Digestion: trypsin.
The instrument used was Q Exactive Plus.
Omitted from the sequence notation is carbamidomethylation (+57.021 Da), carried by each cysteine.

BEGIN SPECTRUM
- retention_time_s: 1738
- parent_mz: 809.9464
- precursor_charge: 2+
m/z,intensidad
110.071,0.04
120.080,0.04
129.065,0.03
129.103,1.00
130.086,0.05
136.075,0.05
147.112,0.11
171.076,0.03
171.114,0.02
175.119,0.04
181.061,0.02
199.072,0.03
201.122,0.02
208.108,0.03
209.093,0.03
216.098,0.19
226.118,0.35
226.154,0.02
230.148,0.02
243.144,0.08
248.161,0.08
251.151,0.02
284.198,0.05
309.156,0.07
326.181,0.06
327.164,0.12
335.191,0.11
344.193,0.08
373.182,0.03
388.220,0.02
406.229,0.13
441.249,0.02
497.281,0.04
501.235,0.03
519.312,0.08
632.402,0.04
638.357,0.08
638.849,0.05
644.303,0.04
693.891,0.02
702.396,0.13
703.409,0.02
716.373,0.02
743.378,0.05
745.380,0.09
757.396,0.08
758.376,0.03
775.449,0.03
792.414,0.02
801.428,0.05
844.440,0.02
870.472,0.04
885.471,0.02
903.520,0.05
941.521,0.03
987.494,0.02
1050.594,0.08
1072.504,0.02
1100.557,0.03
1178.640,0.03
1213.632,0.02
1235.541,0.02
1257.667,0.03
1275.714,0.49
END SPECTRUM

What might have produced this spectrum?
* TNKPQFQE[Methyl]IIASTK (confidence 90%)

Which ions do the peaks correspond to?
120.08 imm. F
129.10 y(1)-H2O+
130.09 y(1)-NH3+
147.11 y(1)+
199.07 b(2)-NH3+
216.10 b(2)+
226.12 internal PQ
226.15 internal KP
230.15 y(2)-H2O+
243.14 internal NK
248.16 y(2)+
326.18 b(3)-H2O+
327.16 b(3)-NH3+
335.19 y(3)+
344.19 b(3)+
388.22 y(4)-H2O+
406.23 y(4)+
441.25 b(4)+
519.31 y(5)+
632.40 y(6)+
638.36 y(11)++
644.30 internal PQFQE[Methyl]
693.89 y(12)-NH3++
702.40 y(12)++
716.37 b(6)+
775.45 y(7)+
801.43 p-NH3++
844.44 b(7)+
903.52 y(8)+
987.49 b(8)+
1050.59 y(9)+
1100.56 b(9)+
1178.64 y(10)+
1257.67 y(11)-H2O+
1275.71 y(11)+

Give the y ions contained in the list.
y1, y2, y3, y4, y5, y6, y7, y8, y9, y10, y11 and y12.

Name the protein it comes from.
ATP synthase subunit alpha, chloroplastic (atpA, P56757), residues 467 to 480.